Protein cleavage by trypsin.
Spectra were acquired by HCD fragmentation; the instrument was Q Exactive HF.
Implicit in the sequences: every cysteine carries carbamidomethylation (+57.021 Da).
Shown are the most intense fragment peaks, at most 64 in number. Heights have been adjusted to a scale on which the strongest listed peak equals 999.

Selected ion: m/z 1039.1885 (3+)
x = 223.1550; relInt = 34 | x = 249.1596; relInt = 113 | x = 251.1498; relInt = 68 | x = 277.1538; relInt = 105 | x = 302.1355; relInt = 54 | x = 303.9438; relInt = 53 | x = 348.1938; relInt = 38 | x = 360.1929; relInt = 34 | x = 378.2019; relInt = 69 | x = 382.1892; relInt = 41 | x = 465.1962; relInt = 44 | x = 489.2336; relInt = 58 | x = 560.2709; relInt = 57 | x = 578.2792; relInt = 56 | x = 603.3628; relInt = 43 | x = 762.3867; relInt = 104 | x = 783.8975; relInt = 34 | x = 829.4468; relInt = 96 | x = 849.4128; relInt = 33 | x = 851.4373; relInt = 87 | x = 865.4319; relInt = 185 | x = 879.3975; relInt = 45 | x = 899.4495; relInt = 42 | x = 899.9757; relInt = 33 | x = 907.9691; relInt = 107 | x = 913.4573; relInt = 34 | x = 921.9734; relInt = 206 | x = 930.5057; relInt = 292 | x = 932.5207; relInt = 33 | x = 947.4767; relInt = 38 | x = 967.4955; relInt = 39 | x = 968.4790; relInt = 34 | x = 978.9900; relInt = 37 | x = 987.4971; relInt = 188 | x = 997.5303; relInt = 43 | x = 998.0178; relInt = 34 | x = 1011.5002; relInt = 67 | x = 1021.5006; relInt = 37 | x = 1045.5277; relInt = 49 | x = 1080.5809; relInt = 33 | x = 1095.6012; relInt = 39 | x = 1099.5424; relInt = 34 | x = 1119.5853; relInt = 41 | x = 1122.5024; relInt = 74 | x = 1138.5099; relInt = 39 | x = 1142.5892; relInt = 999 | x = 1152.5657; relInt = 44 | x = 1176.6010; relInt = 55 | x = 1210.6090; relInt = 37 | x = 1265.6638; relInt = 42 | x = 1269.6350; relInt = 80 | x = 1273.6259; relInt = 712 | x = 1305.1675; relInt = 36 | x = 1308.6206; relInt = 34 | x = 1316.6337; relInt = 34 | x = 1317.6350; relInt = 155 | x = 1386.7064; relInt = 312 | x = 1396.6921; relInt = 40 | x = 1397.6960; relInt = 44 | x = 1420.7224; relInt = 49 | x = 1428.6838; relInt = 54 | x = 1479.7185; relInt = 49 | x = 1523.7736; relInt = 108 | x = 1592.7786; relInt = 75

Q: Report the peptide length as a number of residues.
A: 26 residues long.

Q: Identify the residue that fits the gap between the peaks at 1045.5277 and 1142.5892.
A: The gap equals 97.0615 and corresponds to proline (P), which has a residue mass of 97.0528.

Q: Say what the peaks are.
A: 603.3628 y(5), 829.4468 y(7), 930.5057 y(8), 1045.5277 y(9), 1142.5892 y(10), 1273.6259 y(11), 1386.7064 y(12), 1523.7736 y(13), 762.3867 y(13)^2, 997.5303 y(17)^2, 1176.6010 y(20)^2, 1269.6350 y(21)^2, 1305.1675 y(22)^2, 277.1538 b(2), 378.2019 b(3), 578.2792 b(5), 879.3975 b(7), 1122.5024 b(9), 1479.7185 b(12), 1592.7786 b(13), 865.4319 b(14)^2, 921.9734 b(15)^2, 987.4971 b(16)^2, 360.1929 b(3)-H2O, 489.2336 b(4)-H2O, 560.2709 b(5)-H2O, 913.4573 b(15)-NH3^2, 978.9900 b(16)-NH3^2, 249.1596 a(2), 223.1550 IH-CO internal, 251.1498 IH internal, 302.1355 TEA internal, 382.1892 HIM internal, 465.1962 YTEA internal

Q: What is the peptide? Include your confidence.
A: LYTEAWDKDKTQIHIMPDTPEIMLAR [0.99]

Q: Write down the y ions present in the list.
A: y5, y7, y8, y9, y10, y11, y12, y13, y17, y20, y21 and y22.

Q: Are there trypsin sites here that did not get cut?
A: Missed after K8 and K10; count 2.